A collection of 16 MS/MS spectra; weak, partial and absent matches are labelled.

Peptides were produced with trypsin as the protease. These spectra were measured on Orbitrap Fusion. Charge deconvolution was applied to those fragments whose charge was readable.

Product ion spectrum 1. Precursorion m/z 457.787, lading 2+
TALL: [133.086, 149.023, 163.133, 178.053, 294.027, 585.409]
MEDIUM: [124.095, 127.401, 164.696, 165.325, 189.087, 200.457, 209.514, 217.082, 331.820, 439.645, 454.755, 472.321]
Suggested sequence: TDILLALR
Confidence in the match: tentative, 45%
Competing matches: TDLLLALR [tentative, 45%]
Mass alone cannot separate the I and L versions.
Annotated peaks (top candidate):
585.409,y5
472.321,y4
217.082,b2
189.087,a2

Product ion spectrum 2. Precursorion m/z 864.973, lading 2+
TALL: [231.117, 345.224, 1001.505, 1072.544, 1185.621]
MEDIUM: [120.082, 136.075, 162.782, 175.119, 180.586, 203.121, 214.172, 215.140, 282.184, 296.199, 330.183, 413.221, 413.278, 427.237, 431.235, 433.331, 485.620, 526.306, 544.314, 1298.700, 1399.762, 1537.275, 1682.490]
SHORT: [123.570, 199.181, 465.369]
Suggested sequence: MVVTLIAPIAMEDGLR
Confidence in the match: confident, 99%
PTMs: none; Molecular formula: C76H133N19O22S2; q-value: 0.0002
Annotated peaks:
1001.505,y9
1072.544,y10
1185.621,y11
345.224,y3
231.117,b2
203.121,a2
413.221,b4-H2O
526.306,b5-H2O
431.235,b4
1298.700,y12
544.314,b5
1399.762,y13
330.183,b3
413.278,int VVTL
175.119,y1
215.140,int TL

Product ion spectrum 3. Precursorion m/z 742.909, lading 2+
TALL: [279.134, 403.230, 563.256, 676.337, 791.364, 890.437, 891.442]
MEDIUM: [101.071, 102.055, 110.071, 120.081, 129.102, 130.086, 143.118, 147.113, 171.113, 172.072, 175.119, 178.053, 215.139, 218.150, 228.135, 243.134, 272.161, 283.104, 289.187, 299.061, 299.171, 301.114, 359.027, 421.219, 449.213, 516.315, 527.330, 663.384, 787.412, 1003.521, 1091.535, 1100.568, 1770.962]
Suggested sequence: VATLDVVMEPALAR
Confidence in the match: fairly confident, 90%
PTMs: none; Molecular formula: C65H113N17O20S; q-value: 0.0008
Annotated peaks:
102.055,immonium E
787.412,y7
1100.568,y10
527.330,y5
171.113,b2
272.161,b3
175.119,y1
143.118,a2

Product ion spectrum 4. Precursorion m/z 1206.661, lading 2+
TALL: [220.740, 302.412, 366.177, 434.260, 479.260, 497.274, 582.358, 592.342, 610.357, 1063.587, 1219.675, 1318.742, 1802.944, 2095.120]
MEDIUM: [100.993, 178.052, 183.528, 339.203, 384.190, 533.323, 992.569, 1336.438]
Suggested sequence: LPAGGTLPSNWVGVAATSTVVSTVK
Confidence in the match: fairly confident, 90%
PTMs: none; Molecular formula: C108H178N28O34; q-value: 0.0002
Annotated peaks:
497.274,b6
1219.675,y13
582.358,a7
479.260,b6-H2O
1802.944,y18
610.357,b7
592.342,b7-H2O
1318.742,y14
1063.587,y11
434.260,y4
992.569,y10
533.323,y5
339.203,b4

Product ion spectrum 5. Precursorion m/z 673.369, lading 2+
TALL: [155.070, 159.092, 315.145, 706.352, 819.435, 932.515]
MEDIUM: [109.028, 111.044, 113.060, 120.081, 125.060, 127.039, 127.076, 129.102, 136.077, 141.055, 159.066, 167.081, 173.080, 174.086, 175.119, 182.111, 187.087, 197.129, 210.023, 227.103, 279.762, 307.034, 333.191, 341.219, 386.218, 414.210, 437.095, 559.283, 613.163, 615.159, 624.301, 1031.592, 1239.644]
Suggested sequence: GAWVLIFPEGTR
Confidence in the match: confident, 99%
PTMs: none; Molecular formula: C64H96N16O16; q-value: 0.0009
Annotated peaks:
159.092,immonium W
819.435,y7
932.515,y8
315.145,b3
706.352,y6
559.283,y5
120.081,immonium F
227.103,int PE
414.210,b4
333.191,y3
1031.592,y9
175.119,y1
386.218,a4

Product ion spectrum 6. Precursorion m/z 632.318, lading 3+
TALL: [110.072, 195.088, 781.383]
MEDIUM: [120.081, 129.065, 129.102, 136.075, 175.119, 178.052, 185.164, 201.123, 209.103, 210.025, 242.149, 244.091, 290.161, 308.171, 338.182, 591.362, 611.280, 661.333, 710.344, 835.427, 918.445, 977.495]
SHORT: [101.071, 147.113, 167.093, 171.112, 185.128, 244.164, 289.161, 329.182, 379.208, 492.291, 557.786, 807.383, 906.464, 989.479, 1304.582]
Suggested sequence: HGIALVEDAAHAVGSEYR
Confidence in the match: confident, 99%
PTMs: none; Molecular formula: C82H127N25O27; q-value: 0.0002
Annotated peaks:
110.072,immonium H
781.383,y7
195.088,b2
918.445,y8
710.344,y6
611.280,y5
977.495,b10
338.182,y2
175.119,y1
308.171,b3
835.427,b8
136.075,immonium Y
242.149,int GIA
290.161,b3-H2O
591.362,b6
209.103,int AH
906.464,b9
989.479,y9
171.112,int GI
492.291,b5
167.093,a2
185.128,int IA
557.786,b11++
379.208,b4
1304.582,y12

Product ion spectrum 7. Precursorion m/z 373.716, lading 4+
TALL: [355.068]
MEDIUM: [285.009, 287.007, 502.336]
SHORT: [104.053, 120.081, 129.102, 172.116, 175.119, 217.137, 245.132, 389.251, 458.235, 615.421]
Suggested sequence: VWHVVATLKPGER
Confidence in the match: tentative, 60%
Annotated peaks:
458.235,y4
175.119,y1

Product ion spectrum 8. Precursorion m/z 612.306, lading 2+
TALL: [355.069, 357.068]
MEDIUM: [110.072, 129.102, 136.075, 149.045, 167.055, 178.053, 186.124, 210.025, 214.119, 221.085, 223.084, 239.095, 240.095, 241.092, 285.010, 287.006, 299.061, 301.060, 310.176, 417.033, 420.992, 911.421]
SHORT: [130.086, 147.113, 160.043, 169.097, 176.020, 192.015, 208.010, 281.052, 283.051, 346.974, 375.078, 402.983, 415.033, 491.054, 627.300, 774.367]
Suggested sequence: NVVHFTSEYK
Confidence in the match: fairly confident, 90%
PTMs: none; Molecular formula: C56H82N14O17; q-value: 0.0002
Annotated peaks:
186.124,a2
110.072,immonium H
214.119,b2
129.102,y1-H2O
310.176,y2
911.421,y7
136.075,immonium Y
774.367,y6
147.113,y1
130.086,y1-NH3
627.300,y5

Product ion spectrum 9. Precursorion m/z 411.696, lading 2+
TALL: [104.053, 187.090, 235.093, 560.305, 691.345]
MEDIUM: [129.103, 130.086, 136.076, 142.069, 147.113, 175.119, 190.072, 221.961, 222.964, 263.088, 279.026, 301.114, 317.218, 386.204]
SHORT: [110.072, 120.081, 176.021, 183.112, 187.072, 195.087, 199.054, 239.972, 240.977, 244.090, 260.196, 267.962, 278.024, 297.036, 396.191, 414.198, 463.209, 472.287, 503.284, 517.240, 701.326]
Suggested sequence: MMGGEGLK
Confidence in the match: confident, 99%
PTMs: none; Molecular formula: C33H59N9O11S2; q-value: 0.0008
Annotated peaks:
560.305,y6
104.053,immonium M
691.345,y7
235.093,a2
129.103,y1-H2O
147.113,y1
317.218,y3
301.114,int GGEG
130.086,y1-NH3
263.088,b2
503.284,y5
187.072,int GE
260.196,y2
244.090,int GGE

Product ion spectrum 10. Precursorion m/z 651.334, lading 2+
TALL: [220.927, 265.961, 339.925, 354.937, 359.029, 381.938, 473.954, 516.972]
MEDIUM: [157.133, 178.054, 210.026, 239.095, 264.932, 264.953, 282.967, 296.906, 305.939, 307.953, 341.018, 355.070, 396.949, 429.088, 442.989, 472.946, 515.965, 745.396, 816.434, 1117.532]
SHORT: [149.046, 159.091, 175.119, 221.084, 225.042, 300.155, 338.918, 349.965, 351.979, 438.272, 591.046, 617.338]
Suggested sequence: AIDWAQGQASVR
Confidence in the match: fairly confident, 90%
PTMs: none; Molecular formula: C56H88N18O18; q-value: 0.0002
Annotated peaks:
157.133,a2
816.434,y8
745.396,y7
1117.532,y10
159.091,immonium W
617.338,y6
300.155,b3
175.119,y1

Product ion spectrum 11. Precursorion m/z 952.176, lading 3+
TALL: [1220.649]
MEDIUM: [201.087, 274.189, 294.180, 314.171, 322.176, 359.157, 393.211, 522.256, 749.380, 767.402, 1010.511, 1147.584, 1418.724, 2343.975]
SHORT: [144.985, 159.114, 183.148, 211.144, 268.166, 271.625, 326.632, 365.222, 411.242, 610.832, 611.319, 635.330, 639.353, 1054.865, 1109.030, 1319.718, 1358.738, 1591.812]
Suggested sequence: QPIAELDPTLSVGDVVPLGWQVEHVR
Confidence in the match: fairly confident, 90%
PTMs: none; Molecular formula: C129H204N34O39; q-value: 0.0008
Annotated peaks:
1220.649,y10
522.256,b5-NH3
749.380,b7-H2O
1010.511,y8
393.211,b4-NH3
767.402,b7
201.087,int AE
359.157,int SVGD
314.171,int IAE
1418.724,b14-H2O
322.176,b3-NH3
274.189,y2
1147.584,b11-H2O
183.148,int PI-CO
1319.718,y11
211.144,int PI
411.242,y3
639.353,y5
268.166,int PLG
610.832,y10++
635.330,b6-NH3

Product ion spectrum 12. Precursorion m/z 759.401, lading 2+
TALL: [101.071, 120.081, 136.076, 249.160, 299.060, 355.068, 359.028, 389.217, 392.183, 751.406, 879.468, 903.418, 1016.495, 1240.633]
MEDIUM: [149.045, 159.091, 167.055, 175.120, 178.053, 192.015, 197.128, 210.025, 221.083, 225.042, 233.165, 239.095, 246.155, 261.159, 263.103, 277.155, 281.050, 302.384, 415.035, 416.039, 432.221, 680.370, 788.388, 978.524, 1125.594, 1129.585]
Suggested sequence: LFQLLDNELGEAR
Confidence in the match: confident, 99%
PTMs: none; Molecular formula: C67H108N18O22; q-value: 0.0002
Annotated peaks:
120.081,immonium F
1016.495,y9
903.418,y8
101.071,immonium Q
389.217,b3
1240.633,y11-NH3
233.165,a2
175.120,y1
1129.585,y10
246.155,y2
788.388,y7
261.159,b2
1125.594,b10-H2O
432.221,y4

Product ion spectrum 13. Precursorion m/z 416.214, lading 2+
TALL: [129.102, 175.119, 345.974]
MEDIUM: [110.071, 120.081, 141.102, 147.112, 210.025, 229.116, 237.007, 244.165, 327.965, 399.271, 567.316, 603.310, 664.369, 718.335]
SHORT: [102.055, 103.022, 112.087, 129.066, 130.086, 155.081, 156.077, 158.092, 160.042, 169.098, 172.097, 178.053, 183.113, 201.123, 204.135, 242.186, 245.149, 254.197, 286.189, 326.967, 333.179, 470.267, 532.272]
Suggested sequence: LDAGAAEGK
Confidence in the match: fairly confident, 90%
PTMs: none; Molecular formula: C34H58N10O14; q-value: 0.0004
Annotated peaks:
129.102,y1-H2O
147.112,y1
229.116,b2
603.310,y7
718.335,y8
204.135,y2
532.272,y6
201.123,a2
130.086,y1-NH3
102.055,immonium E
333.179,y3

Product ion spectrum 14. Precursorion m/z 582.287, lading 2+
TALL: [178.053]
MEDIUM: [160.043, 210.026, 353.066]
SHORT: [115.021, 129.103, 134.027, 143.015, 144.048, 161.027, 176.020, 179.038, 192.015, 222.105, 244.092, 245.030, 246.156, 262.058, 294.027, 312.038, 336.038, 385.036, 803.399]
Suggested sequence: SSSVGGQSLDAR
Confidence in the match: tentative, 60%
Annotated peaks:
803.399,b9
244.092,b3-H2O
246.156,y2

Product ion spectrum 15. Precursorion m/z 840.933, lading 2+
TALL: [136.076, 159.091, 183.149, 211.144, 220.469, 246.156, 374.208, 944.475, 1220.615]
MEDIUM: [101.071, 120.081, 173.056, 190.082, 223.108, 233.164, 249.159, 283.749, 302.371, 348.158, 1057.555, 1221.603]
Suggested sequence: SYPIYIGENLLGDAR
Confidence in the match: fairly confident, 90%
PTMs: none; Molecular formula: C76H117N19O24; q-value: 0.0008
Annotated peaks:
944.475,y9
183.149,int PI-CO
211.144,int PI
246.156,y2
1220.615,y11
374.208,int YPI
136.076,immonium Y
223.108,a2
348.158,b3
1057.555,y10
173.056,int GD

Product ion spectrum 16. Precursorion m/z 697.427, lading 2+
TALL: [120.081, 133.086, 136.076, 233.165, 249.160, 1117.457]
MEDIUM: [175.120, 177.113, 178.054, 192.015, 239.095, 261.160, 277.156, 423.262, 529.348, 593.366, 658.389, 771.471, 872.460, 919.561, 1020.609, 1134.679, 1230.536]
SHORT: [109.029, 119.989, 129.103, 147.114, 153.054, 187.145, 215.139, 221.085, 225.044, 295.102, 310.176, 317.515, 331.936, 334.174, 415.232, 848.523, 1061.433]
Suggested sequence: FLLTAAAIGILYK
Confidence in the match: confident, 99%
PTMs: none; Molecular formula: C69H112N14O16; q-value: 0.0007
Annotated peaks:
136.076,immonium Y
233.165,a2
120.081,immonium F
261.160,b2
423.262,y3
593.366,y5
1020.609,y10
919.561,y9
147.114,y1
848.523,y8
310.176,y2
129.103,y1-H2O